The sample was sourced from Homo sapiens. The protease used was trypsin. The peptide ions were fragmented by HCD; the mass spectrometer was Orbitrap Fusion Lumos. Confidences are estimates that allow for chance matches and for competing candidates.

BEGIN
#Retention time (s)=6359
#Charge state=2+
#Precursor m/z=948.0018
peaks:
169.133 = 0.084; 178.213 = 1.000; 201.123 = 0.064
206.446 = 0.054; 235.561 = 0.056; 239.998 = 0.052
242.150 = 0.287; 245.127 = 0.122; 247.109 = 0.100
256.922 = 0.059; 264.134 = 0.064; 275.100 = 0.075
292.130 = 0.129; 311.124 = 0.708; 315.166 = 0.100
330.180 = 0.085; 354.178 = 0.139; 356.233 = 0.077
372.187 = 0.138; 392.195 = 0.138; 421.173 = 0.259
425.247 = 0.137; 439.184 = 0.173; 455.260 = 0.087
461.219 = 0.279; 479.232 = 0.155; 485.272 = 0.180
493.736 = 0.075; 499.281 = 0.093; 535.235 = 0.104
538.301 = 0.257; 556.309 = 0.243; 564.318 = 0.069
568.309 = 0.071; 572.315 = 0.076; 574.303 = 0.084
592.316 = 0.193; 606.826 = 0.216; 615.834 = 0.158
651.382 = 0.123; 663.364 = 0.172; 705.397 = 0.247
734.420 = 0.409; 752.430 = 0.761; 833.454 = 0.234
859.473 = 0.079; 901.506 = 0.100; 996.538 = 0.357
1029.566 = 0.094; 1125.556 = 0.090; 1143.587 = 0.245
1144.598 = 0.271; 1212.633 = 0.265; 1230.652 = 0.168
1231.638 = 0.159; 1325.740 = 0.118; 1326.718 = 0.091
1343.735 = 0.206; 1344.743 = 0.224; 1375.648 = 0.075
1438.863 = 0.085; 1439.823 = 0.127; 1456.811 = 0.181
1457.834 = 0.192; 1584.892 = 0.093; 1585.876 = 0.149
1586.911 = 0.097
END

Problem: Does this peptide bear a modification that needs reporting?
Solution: Affirmative: a diglycine remnant of ubiquitin on K2.

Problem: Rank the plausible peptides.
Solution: EK[GG]LAPVPFFSLLQYE, high, 99%

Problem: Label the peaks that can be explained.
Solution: 311.124 (y2) | 439.184 (y3) | 372.187 (b2) | 485.272 (b3) | 556.309 (b4) | 752.430 (b6) | 425.247 (b7(2+)) | 572.315 (b9(2+)) | 1230.652 (b10) | 615.834 (b10(2+)) | 1343.735 (b11) | 1456.811 (b12) | 1584.892 (b13) | 421.173 (y3-H2O) | 535.235 (y4-NH3) | 1125.556 (y9-H2O) | 354.178 (b2-H2O) | 538.301 (b4-H2O) | 734.420 (b6-H2O) | 1212.633 (b10-H2O) | 606.826 (b10-H2O(2+)) | 1326.718 (b11-NH3) | 663.364 (b11-H2O(2+)) | 201.123 (int(SL)) | 242.150 (int(LQ)) | 245.127 (int(PF)) | 264.134 (int(QY-CO)) | 292.130 (int(QY)) | 392.195 (int(PFF)) | 479.232 (int(PFFS)) | 592.316 (int(PFFSL)) | 705.397 (int(PFFSLL)) | 1344.743 (b11 iso1)

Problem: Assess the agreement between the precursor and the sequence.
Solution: The theoretical m/z is 948.0011, which gives an error of +0.7 ppm.

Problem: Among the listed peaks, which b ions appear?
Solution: b2, b3, b4, b6, b7, b9, b10, b11, b12 and b13.